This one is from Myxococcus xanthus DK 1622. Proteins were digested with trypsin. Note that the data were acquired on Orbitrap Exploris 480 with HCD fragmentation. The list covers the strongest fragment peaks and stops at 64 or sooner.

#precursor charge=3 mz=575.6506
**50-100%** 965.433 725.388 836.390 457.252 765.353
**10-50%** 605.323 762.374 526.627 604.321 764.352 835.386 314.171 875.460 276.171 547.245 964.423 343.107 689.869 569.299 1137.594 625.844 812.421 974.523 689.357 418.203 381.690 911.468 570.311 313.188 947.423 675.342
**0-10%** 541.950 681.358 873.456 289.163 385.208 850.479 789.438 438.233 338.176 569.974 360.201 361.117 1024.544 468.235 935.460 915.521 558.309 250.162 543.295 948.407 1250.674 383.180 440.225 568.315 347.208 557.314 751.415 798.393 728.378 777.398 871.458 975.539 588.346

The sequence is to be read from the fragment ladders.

The precursor ion (m/z 575.6506, charge 3+) has a neutral mass of 1723.930 Da.

For the y series, read from the C-terminus and start from water plus a proton (19.018):
y? 289.163: +270.145 = tentatively N + R, order unknown
y? 418.203: +129.040 = E
y? 547.245: +129.042 = E
y? 675.342: +128.097 = K
y? 762.374: +87.032 = S
y? 875.460: +113.086 = L/I
y? 974.523: +99.063 = V
y? 1137.594: +163.071 = Y
y? 1250.674: +113.080 = L/I
From the last y ion up to MH+: 474.26 = a stretch that the mass alone does not identify

b ladder, starting at 1.007 for a proton, read from the N-terminus:
b2 276.171: +275.164 = tentatively F + K, order unknown
b3 347.208: +71.037 = A
b5 588.346: +241.138 = tentatively L/I + Q, order unknown
b6 751.415: +163.069 = Y
b7 850.479: +99.064 = V

Given the precursor mass, the b ion at 347.208 and the y ion at 1250.674 break bonds that are 128.06 apart: Q

Combined: {275.164}AQLYVLSKEE{270.145}. These steps give only the mass of each gap. Read L as L or I.

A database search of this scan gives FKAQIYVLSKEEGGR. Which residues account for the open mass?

FK accounts for the 275.164 gap (calc. 275.163).
GGR accounts for the 270.145 gap (calc. 270.144).
Calculated mass 1723.926 Da; observed 1723.930 Da.

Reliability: firm
What each peak is: y3 (289.163) | y4 (418.203) | y5 (547.245) | y6 (675.342) | y6(2+) (338.176) | y7 (762.374) | y7(2+) (381.690) | y8 (875.460) | y8(2+) (438.233) | y9 (974.523) | y10 (1137.594) | y10(2+) (569.299) | y11 (1250.674) | y11(2+) (625.844) | y12(2+) (689.869) | y13(2+) (725.388) | y14(2+) (789.438) | y14(3+) (526.627) | b2 (276.171) | b3 (347.208) | b5 (588.346) | b6 (751.415) | b7 (850.479) | y12-NH3(2+) (681.358) | b4-H2O (457.252) | precursor-NH3(3+) (569.974) | int. AQI (313.188) | precursor-NH3(3+)+i (570.311)